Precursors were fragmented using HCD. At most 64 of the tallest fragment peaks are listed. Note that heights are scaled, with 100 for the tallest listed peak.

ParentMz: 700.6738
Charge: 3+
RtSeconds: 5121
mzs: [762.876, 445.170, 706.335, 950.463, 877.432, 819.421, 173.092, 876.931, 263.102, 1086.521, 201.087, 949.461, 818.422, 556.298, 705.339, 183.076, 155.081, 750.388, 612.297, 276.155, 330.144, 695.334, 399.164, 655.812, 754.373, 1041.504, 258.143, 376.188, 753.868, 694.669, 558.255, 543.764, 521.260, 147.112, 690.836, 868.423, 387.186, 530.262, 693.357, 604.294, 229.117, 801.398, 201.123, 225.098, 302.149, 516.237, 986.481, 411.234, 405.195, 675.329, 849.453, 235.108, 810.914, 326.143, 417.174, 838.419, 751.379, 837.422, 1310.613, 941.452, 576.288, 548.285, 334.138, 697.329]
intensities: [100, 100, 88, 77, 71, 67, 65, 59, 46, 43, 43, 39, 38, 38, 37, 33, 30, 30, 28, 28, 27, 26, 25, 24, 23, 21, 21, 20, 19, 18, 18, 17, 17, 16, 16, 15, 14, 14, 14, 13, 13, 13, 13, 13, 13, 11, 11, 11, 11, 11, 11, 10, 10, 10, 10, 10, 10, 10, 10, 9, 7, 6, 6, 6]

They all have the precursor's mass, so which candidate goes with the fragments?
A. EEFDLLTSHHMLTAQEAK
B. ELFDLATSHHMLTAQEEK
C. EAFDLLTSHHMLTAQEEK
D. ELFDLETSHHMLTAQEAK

(C)
Matched b and y ions: 1 for A, 15 for B, 19 for C and 1 for D.

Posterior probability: 0.99
Peak identities:
m/z 147.112: y1
m/z 173.092: a2
m/z 183.076: b2-H2O
m/z 201.087: b2
m/z 201.123: internal DL-CO
m/z 225.098: internal SH
m/z 229.117: internal DL
m/z 235.108: internal FD-CO
m/z 258.143: y2-H2O
m/z 263.102: internal FD
m/z 276.155: y2
m/z 326.143: internal TSH
m/z 330.144: b3-H2O
m/z 334.138: internal AFD
m/z 376.188: internal FDL
m/z 387.186: y3-H2O
m/z 405.195: y3
m/z 445.170: b4-H2O
m/z 543.764: y9(2+)
m/z 558.255: b5-H2O
m/z 604.294: y5
m/z 612.297: y10(2+)
m/z 655.812: y11(2+)
m/z 694.669: precursor-H2O(3+)
m/z 697.329: y12-H2O(2+)
m/z 705.339: y6
m/z 706.335: y12(2+)
m/z 753.868: y13-H2O(2+)
m/z 754.373: y13-H2O(2+)+i
m/z 762.876: y13(2+)
m/z 801.398: y7-NH3
m/z 810.914: y14-NH3(2+)
m/z 818.422: y7
m/z 819.421: y14(2+)
m/z 868.423: y15-NH3(2+)
m/z 876.931: y15(2+)
m/z 877.432: b8
m/z 941.452: y16-H2O(2+)
m/z 949.461: y8
m/z 950.463: y16(2+)
m/z 1086.521: y9
m/z 1310.613: y11